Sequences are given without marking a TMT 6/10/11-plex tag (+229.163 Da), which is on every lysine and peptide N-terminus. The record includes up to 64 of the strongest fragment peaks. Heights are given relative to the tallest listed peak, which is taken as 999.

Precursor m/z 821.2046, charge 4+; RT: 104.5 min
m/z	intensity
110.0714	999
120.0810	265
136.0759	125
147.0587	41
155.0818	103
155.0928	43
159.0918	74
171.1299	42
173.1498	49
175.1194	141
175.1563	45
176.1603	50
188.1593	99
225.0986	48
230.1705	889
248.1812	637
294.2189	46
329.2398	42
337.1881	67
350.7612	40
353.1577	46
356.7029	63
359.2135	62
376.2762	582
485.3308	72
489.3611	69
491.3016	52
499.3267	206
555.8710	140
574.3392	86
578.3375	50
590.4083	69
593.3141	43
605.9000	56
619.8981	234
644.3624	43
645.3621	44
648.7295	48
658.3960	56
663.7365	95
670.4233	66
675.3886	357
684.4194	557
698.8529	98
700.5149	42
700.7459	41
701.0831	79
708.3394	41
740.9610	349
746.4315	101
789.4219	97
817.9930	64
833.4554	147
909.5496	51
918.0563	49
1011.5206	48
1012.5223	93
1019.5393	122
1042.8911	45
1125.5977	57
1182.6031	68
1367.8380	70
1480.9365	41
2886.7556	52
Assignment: KLPAELQELPGLSHQYWSAPSDK, probable
PTMs: only the fixed ones
Precursor error: -5.2 ppm
Intensity explained: 66%
Cleavages seen: 17 of 22
Taxon: Homo sapiens
Stretches of unproven order: P3-E5, P10-G11, L12-S13, H14-Q15
Labelled peaks:
110.07: Imm-H
136.08: Imm-Y
155.08: int PG
159.09: Imm-W
225.10: int SH
230.17: cleaved tag
294.22: b1++
350.76: b2++
353.16: int SHQ
376.28: y1
491.30: y2
499.33: b5++
555.87: b6++
578.34: y3
619.90: b7++
675.39: y4
684.42: b8++
700.51: b2
700.75: b15+++
701.08: b15+++ 13C
740.96: b9++
746.43: y5
817.99: b11++
833.46: y6
909.55: b13-NH3++
918.06: b13++
1019.54: y7
1182.60: y8
1367.84: b8
1480.94: b9

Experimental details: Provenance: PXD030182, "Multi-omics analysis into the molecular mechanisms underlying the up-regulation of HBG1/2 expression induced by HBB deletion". The sample originates from Homo sapiens. Experimental condition: strain: HUDEP2; material: cells; mixed conditions: wild type and HBB knockout. The digestion used trypsin. Recorded with HCD fragmentation (instrument: LTQ Orbitrap).